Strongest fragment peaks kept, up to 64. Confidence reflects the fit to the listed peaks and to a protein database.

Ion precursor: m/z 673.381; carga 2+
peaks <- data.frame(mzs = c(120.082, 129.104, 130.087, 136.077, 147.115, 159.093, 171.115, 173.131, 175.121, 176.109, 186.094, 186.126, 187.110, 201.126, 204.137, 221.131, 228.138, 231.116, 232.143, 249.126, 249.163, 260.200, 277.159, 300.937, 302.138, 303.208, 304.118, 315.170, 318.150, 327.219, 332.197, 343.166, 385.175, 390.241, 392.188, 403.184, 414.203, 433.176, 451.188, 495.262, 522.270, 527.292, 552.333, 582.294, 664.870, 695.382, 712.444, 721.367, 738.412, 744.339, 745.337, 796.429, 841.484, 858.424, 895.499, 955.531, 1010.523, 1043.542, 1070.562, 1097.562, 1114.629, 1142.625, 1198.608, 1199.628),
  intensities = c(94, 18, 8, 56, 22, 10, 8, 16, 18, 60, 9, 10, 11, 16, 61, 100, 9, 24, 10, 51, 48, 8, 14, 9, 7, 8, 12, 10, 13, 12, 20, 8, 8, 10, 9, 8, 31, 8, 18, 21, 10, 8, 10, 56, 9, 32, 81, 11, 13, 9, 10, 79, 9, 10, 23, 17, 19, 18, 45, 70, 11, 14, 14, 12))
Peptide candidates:
  RAVPQWFASVGK 99%
Formula: C63H96N18O15
Theoretical neutral mass: 1344.7303 Da
Matched intensity: 24%
Backbone bonds with an ion: 7 of 11
Observed mass: 1344.747 Da
Stretches of unproven order: R1-V3, P4-Q5, F7-A8
Matched peaks: imm(F) = 120.082; y1-H2O = 129.104; y1-NH3 = 130.087; y1 = 147.115; imm(W) = 159.093; y2-H2O = 186.126; y2-NH3 = 187.110; y2 = 204.137; y3 = 303.208; internal ASVG = 315.170; b3 = 327.219; y4 = 390.241; b5 = 552.333; prec-NH3++ = 664.870; b6 = 738.412; b9 = 1043.542; a10 = 1114.629; b10 = 1142.625

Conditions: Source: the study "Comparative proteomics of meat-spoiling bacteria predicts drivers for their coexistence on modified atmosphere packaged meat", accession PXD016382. Protein cleavage by trypsin. Fragmentation by HCD; spectra measured on Q Exactive HF-X.